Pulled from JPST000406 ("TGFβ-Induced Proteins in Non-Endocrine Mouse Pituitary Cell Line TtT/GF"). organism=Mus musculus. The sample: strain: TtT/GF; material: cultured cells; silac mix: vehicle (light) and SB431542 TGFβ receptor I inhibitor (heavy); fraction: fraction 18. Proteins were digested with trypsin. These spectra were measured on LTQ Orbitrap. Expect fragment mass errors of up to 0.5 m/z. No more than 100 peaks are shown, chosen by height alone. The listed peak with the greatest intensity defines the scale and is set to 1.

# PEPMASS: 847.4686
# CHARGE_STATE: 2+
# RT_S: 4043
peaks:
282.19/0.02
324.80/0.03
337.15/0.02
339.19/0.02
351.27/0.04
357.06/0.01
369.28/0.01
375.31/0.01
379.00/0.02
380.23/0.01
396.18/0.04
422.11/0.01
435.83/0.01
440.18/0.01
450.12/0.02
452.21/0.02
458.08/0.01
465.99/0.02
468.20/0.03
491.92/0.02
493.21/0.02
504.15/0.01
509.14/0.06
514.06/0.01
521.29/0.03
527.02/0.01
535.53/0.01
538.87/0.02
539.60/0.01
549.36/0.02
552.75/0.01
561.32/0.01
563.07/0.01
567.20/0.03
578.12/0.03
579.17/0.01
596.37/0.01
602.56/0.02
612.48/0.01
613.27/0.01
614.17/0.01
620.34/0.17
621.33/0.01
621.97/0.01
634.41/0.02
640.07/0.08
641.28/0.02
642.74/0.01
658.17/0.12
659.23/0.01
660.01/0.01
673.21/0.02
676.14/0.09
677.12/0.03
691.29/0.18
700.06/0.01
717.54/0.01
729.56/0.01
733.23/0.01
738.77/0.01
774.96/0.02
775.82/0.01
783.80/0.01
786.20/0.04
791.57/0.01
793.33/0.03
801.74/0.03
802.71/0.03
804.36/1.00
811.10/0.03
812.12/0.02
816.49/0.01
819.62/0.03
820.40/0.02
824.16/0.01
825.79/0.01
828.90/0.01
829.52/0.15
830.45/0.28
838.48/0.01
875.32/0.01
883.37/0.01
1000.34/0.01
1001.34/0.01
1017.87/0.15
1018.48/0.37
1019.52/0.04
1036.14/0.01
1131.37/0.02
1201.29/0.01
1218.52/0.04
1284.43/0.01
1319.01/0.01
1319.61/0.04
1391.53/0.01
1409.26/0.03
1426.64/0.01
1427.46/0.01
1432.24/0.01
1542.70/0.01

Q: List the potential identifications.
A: C[Carbamidomethyl]TLTSIPQTQALLNK[Label:13C(6)] (0.99)

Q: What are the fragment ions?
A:
mz,ion
793.33,y7+
1018.48,y9+
1131.37,y10+
1218.52,y11+
1319.61,y12+
676.14,b6+
452.21,y8-H2O++
658.17,b6-H2O+
659.23,b6-H2O+ M+1
677.12,b6+ M+1
1019.52,y9+ M+1

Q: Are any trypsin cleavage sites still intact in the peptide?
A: No site was missed.